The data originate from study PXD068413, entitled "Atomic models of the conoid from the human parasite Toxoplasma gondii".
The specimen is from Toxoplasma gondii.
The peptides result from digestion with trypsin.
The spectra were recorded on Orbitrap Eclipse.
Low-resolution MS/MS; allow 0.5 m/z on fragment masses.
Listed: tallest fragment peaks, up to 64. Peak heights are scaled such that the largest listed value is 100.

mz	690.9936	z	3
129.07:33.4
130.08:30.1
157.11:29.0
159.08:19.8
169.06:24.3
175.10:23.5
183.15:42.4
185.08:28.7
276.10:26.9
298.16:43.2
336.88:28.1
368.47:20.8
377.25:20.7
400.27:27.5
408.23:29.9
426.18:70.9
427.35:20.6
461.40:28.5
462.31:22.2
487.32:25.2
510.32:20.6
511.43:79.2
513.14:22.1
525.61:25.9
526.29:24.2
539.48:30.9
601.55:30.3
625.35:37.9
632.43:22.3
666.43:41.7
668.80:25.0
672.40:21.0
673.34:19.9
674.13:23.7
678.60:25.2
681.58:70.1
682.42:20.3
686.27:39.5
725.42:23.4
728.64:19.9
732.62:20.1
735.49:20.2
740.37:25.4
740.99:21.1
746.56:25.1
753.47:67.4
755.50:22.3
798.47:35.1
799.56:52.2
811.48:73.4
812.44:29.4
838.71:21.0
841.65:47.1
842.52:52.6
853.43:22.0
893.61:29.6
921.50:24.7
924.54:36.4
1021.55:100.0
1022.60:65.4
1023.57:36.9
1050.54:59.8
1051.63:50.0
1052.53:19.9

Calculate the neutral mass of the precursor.
Using (m/z − 1.00728) × 3, the mass is 2069.959 Da.

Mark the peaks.
m/z 159.08: imm. W
m/z 377.25: b5++
m/z 461.40: b7++
m/z 511.43: y9++
m/z 625.35: y5
m/z 666.43: b4 or b11++
m/z 725.42: a5
m/z 735.49: b5-H2O
m/z 740.37: y6
m/z 753.47: b5
m/z 811.48: y7
m/z 812.44: y7 isotope
m/z 921.50: b7
m/z 924.54: y8
m/z 1021.55: y9
m/z 1022.60: y9 isotope
m/z 1050.54: b8
m/z 1051.63: b8 isotope

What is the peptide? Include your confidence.
RHWWSPAEPLADYADEK
Probability: 99%
Alternative assignments: nothing close

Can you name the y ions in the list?
y5, y6, y7, y8 and y9.